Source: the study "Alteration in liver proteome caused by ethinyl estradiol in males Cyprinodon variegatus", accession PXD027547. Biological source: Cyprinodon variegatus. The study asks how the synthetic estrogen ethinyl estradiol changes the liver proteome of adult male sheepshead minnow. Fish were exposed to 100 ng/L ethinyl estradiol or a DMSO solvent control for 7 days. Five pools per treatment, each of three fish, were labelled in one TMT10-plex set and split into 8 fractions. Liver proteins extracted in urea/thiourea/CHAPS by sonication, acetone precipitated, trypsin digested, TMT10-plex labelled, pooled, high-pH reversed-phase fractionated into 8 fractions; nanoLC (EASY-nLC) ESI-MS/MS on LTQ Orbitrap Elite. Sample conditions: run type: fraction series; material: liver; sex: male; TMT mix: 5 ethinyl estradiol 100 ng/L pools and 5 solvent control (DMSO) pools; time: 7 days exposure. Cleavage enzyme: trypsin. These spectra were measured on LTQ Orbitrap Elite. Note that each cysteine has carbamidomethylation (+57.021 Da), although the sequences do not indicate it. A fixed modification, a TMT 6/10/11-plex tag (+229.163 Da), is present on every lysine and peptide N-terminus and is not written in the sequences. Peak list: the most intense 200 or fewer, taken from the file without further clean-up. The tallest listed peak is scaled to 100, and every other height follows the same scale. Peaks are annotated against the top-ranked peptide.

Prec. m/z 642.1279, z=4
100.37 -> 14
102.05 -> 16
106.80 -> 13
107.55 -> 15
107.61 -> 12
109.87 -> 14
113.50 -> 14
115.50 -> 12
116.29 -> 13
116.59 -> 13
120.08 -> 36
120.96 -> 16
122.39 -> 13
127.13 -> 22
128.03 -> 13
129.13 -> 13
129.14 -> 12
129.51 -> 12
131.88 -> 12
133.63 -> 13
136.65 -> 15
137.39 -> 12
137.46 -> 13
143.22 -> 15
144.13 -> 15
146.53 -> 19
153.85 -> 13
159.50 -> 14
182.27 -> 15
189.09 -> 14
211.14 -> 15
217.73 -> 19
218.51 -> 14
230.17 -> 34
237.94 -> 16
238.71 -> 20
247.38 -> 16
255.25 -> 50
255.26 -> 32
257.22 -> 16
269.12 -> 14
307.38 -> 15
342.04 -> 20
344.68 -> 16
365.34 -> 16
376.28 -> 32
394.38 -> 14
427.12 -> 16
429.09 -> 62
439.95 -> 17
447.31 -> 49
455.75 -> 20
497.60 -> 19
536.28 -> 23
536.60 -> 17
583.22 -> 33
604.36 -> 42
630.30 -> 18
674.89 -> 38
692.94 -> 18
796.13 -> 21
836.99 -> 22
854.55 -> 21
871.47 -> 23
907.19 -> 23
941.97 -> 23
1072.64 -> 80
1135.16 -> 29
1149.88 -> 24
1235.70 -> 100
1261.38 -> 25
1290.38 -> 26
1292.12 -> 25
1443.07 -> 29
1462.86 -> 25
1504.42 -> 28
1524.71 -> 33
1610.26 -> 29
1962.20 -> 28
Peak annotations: y1 +K at 376.28 | y2 +A at 447.31 | b5 at 1072.64 | b6 +Y at 1235.70 | b7²⁺ +L at 674.89 | b11²⁺ at 836.99 | imm E at 102.05 | imm F at 120.08 | intact tag at 230.17 | reporter at 127.13 | reporter at 129.13 | reporter at 129.14
ID: QLDKEYLPIGGLGEFAK
P(correct): 90%
Mods: only the fixed ones | Precursor error: +0.1 ppm | Matched intensity: 25% | Bond coverage: 6 of 16